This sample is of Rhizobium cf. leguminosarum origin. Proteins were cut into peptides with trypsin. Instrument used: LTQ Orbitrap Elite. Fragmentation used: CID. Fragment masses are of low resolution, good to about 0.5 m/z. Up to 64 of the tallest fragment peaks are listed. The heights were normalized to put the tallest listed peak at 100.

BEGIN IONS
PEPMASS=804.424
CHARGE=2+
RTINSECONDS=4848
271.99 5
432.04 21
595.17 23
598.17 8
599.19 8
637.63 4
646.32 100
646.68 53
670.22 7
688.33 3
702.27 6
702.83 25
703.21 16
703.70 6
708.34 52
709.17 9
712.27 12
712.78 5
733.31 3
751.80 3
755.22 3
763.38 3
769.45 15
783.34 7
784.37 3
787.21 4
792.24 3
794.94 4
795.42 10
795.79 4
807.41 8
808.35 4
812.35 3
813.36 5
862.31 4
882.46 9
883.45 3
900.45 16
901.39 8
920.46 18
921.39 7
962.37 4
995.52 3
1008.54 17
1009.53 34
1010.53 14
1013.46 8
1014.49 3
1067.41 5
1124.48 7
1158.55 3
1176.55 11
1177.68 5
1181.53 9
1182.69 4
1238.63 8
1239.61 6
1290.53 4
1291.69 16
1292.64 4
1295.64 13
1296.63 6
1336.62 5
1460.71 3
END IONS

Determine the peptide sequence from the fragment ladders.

The precursor appears at m/z 804.424 with charge 2+; its neutral mass is 1606.833 Da.

We read the y series from the C-terminus, starting from water plus a proton (19.018):
y2 271.99: +252.97 = a gap that may be P + R (this step gives no order)
y3 432.04: +160.05 = C(+57.02)
y4 595.17: +163.13 = Y
y5 708.34: +113.17 = L/I
y6 807.41: +99.07 = V
y7 920.46: +113.05 = L/I
y8 1067.41: +146.95 = F
y9 1124.48: +57.07 = G
y10 1181.53: +57.05 = G
y11 1238.63: +57.10 = G
y12 1295.64: +57.01 = G
Subtracting the last y ion from MH+: 312.20 = perhaps R + R

Starting from a proton (1.007), the b series reads from the N-terminus:
b ion 688.33: +687.32 = a stretch that the mass alone does not identify
b ion 900.45: +212.12 = a gap that may be D + P, or L/I + V (this step gives no order)
b ion 1013.46: +113.01 = L/I
b ion 1176.55: +163.09 = Y
b ion 1336.62: +160.07 = C(+57.02)
From the end of the b ladder to the whole peptide (MH+, less water): 253.21 = a gap that may be P + R (this step gives no order)

Together the steps give [gap 312.20]GGGGFLVLYC[Carbamidomethyl][gap 252.97], with each open stretch written as its mass. Leu and Ile weigh the same, so both are written L.

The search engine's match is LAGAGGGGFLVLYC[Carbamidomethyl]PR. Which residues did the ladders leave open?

LAGA accounts for the 312.20 gap (calc. 312.180).
PR accounts for the 252.97 gap (calc. 253.154).
The whole peptide comes to 1606.829 Da, against 1606.833 measured.

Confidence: near certain, 99%
Ion assignments: 271.99 is y(2) | 432.04 is y(3) | 595.17 is y(4) | 670.22 is b(9)-H2O | 688.33 is b(9) | 708.34 is y(5) | 709.17 is y(5) isotope | 712.27 is y(14)^2+ | 783.34 is b(10)-H2O | 795.42 is precursor-H2O^2+ | 807.41 is y(6) | 808.35 is y(6) isotope | 882.46 is b(11)-H2O | 883.45 is b(11)-H2O isotope | 900.45 is b(11) | 901.39 is b(11) isotope | 920.46 is y(7) | 921.39 is y(7) isotope | 995.52 is b(12)-H2O | 1013.46 is b(12) | 1014.49 is b(12) isotope | 1067.41 is y(8) | 1124.48 is y(9) | 1158.55 is b(13)-H2O | 1176.55 is b(13) | 1177.68 is b(13) isotope | 1181.53 is y(10) | 1182.69 is y(10) isotope | 1238.63 is y(11) | 1239.61 is y(11) isotope | 1295.64 is y(12) | 1296.63 is y(12) isotope | 1336.62 is b(14)